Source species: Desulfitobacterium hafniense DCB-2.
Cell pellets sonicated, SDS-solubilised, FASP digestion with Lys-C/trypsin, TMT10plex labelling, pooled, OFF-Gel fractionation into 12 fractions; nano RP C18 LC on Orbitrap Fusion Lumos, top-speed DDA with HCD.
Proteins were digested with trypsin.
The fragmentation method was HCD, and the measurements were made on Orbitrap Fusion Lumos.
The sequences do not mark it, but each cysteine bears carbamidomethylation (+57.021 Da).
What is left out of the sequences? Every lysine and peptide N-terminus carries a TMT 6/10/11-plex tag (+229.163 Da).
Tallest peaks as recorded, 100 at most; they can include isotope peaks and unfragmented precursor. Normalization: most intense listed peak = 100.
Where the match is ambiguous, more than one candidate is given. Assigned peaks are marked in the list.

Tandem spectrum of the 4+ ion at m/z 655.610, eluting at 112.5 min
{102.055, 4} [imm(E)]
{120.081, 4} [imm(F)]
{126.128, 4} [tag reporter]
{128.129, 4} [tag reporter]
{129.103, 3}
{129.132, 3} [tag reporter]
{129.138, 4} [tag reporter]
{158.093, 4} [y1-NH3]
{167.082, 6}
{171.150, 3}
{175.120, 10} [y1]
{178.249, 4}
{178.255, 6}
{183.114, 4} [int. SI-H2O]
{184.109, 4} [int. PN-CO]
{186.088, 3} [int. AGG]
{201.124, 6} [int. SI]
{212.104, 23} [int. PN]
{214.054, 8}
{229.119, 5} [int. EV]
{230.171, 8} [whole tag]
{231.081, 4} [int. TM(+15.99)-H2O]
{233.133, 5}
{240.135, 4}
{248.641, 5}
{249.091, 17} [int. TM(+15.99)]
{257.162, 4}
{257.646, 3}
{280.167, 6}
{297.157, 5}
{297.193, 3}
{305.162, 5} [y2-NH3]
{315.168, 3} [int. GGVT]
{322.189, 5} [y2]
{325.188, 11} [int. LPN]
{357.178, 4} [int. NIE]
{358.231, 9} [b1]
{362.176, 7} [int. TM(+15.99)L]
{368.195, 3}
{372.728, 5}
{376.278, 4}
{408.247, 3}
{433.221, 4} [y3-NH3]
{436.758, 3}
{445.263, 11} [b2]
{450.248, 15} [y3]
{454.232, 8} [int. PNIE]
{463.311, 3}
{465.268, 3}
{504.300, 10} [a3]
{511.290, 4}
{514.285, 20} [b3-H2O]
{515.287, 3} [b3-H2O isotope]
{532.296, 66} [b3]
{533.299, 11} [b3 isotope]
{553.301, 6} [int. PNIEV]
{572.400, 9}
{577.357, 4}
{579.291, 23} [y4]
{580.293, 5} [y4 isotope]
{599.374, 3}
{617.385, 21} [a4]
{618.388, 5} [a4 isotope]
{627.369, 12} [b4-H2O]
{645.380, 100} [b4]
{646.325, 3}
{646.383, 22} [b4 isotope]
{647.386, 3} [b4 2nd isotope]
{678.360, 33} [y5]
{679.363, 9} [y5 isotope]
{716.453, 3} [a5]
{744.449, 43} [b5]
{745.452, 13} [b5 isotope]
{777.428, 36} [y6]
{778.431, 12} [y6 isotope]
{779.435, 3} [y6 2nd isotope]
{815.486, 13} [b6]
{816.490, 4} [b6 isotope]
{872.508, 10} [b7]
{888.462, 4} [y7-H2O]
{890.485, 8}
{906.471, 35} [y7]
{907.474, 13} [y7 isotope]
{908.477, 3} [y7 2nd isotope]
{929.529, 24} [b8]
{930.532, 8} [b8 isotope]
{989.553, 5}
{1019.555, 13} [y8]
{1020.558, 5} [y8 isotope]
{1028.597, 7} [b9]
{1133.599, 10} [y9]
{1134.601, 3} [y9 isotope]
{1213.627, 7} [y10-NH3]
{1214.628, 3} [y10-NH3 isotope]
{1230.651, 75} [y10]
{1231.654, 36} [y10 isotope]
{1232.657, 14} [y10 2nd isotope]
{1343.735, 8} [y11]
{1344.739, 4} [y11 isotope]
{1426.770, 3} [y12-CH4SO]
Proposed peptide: QSSIVAGGVTM(+15.99)LPNIEVVEQFR (very strong, 99%)
PTMs: oxidation on M11; Formula: C112[13C]4H192N29[15N]O36S; Matched intensity: 88%; Bond coverage: 20 of 21; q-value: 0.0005; Protein: Hydrogen:quinone oxidoreductase (Dhaf_2742, B8FWF6); Taxon: Desulfitobacterium hafniense; Cleavage: one end was not made by the enzyme; Residues whose order the peaks leave open: T10-M11